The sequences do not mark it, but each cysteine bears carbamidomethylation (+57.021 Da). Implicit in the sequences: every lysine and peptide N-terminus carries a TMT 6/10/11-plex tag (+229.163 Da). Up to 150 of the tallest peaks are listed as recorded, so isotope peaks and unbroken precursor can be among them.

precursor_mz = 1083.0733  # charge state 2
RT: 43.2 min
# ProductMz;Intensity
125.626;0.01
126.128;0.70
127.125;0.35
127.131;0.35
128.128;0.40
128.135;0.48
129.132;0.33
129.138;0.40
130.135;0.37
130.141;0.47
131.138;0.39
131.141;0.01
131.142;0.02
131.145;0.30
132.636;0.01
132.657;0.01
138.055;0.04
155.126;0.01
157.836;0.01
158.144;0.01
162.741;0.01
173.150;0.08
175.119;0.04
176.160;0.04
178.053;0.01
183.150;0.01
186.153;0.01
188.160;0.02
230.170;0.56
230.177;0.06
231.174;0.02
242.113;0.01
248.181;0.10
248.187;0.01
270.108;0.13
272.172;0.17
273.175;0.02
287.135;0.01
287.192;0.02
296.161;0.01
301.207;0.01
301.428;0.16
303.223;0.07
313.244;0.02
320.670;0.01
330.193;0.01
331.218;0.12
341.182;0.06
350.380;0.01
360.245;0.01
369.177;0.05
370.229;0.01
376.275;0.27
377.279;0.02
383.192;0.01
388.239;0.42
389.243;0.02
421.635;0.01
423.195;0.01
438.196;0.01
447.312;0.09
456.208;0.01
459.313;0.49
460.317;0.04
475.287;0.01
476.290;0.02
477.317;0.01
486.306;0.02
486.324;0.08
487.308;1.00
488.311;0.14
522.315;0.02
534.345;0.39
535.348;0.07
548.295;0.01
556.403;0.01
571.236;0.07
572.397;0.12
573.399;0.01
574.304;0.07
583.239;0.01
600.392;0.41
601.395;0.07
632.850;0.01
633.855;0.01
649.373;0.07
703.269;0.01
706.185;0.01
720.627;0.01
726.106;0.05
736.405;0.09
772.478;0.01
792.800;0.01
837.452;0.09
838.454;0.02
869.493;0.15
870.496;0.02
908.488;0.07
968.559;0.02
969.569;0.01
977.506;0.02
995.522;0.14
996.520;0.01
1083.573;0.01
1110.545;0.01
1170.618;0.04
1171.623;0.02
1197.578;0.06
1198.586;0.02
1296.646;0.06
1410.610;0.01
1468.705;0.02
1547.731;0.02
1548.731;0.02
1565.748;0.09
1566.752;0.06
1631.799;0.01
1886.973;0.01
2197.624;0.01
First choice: TGVLPGDVSDSATSDSAK
ID confidence: 0.99
Alternative assignments: none found
Mods: only the fixed ones; Elemental formula: C85[13C]8H155N21[15N]2O35; Monoisotopic mass: 2164.1265 Da; Bonds covered: 16 of 17; Neutral mass: 2164.132 Da; Stretches of unproven order: G6-D7
Ion assignments:
376.275 y1
447.312 y2
534.345 y3
649.373 y4
736.405 y5
837.452 y6
908.488 y7
995.522 y8
1110.545 y9
1197.578 y10
1296.646 y11
1468.705 y13
1565.748 y14
331.218 b1
388.239 b2
487.308 b3
600.392 b4
869.493 b7
968.559 b8
1170.618 b10
1631.799 b15
977.506 y8-H2O
1547.731 y14-H2O
370.229 b2-H2O
303.223 a1
360.245 a2
459.313 a3
572.397 a4
270.108 internal PGD
369.177 internal PGDV
383.192 internal LPGD
456.208 internal PGDVS
571.236 internal PGDVSD
230.170 intact tag
126.128 tag reporter
127.125 tag reporter
127.131 tag reporter
128.128 tag reporter
128.135 tag reporter
129.132 tag reporter
129.138 tag reporter
130.135 tag reporter
130.141 tag reporter
131.138 tag reporter
131.141 tag reporter
131.142 tag reporter
131.145 tag reporter
231.174 intact tag M+1
377.279 y1 M+1
389.243 b2 M+1
460.317 a3 M+1
488.311 b3 M+1
535.348 y3 M+1
573.399 a4 M+1
601.395 b4 M+1
838.454 y6 M+1
870.496 b7 M+1
969.569 b8 M+1
996.520 y8 M+1
1171.623 b10 M+1
1198.586 y10 M+1
1548.731 y14-H2O M+1
1566.752 y14 M+1

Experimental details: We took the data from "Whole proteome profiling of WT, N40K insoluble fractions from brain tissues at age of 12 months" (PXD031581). Biological source: Mus musculus. Experimental condition: run type: fraction series; material: hippocampus; time: 12 months of age; extract: RIPA-insoluble fraction (8 M urea, 2% SDS); tmt mix: wild type and N40K transgenic; fraction: 36. Digestion was done with trypsin. These are HCD spectra acquired on Q Exactive HF.